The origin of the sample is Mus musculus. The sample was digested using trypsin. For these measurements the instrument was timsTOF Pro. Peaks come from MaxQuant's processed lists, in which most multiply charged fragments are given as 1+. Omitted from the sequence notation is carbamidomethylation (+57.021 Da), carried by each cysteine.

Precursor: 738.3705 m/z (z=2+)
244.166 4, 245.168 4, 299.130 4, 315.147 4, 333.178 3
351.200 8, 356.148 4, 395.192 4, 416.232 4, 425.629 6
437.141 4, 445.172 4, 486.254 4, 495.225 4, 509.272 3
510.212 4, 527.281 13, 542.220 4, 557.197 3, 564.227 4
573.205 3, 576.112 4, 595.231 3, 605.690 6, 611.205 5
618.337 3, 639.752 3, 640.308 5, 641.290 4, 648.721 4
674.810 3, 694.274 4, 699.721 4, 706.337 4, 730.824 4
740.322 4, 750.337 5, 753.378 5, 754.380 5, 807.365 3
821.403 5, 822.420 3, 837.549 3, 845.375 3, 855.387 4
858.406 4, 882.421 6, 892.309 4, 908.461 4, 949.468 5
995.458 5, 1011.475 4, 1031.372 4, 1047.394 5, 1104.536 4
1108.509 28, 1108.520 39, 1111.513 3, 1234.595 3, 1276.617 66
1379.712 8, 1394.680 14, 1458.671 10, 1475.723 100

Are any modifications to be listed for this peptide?
No modifications to list.

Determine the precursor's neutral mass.
Evaluating 2 × (m/z − 1.00728) gives 1474.726 Da.

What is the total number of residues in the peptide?
Number of residues: 14.

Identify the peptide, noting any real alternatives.
AKPAPEEPEPGEPK, 0.99

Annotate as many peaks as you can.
{"1276.617": "y12", "1108.520": "y10", "527.281": "y5", "351.200": "b4-NH3", "882.421": "y8", "949.468": "b9", "753.378": "y7", "356.148": "internal PEE", "706.337": "b7-NH3", "395.192": "internal PAPE", "244.166": "y2", "1011.475": "y9", "509.272": "y5-H2O"}

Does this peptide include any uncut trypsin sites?
No.

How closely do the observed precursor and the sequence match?
The expected m/z is 738.3725, making the error -2.7 ppm.